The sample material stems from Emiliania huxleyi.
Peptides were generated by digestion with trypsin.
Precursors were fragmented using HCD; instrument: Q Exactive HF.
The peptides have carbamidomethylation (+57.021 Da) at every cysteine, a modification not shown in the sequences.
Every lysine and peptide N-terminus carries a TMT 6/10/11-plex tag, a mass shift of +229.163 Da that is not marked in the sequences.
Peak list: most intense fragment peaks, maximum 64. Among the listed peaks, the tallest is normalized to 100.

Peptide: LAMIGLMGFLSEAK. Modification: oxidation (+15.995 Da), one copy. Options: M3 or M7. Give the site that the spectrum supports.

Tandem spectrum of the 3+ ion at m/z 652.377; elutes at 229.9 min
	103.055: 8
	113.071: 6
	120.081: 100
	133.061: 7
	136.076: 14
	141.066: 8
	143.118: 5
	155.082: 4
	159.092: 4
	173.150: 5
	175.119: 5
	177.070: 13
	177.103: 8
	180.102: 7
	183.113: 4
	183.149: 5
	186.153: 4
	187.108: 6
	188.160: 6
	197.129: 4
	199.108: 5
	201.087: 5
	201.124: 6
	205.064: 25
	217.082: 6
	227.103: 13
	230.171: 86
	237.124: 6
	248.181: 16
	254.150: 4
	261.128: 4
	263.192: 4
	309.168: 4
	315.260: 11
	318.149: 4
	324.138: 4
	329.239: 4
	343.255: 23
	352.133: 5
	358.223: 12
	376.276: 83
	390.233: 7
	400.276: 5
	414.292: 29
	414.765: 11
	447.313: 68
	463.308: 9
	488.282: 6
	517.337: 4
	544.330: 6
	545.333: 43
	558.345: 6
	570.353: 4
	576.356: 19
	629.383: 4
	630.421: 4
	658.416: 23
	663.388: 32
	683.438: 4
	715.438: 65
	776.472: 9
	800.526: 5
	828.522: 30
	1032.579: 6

Compatible with b3+ at 545.333, b5+ at 715.438 and b6+ at 828.522: M7. Not compatible: M3. LAMIGLM(ox)GFLSEAK, with M7 as the site.

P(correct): 99%
Assignments:
- 120.081: immonium F
- 230.171: tag ion
- 376.276: y1+
- 447.313: y2+
- 715.438: b5+
- 545.333: b3+
- 663.388: y4+
- 828.522: b6+
- 414.292: b2+
- 205.064: int. M(ox)G
- 658.416: b4+
- 343.255: b1+
- 576.356: y3+
- 177.070: int. M(ox)G-CO
- 315.260: a1+
- 776.472: y5+
- 201.124: int. LS
- 1032.579: b8+
- 217.082: int. SE
- 558.345: y3-H2O+
- 201.087: int. EA
- 800.526: a6+
- 352.133: int. M(ox)GF
- 517.337: a3+
- 318.149: int. GLM(ox)
- 630.421: a4+
- 183.113: int. LS-H2O
- 261.128: int. LM(ox)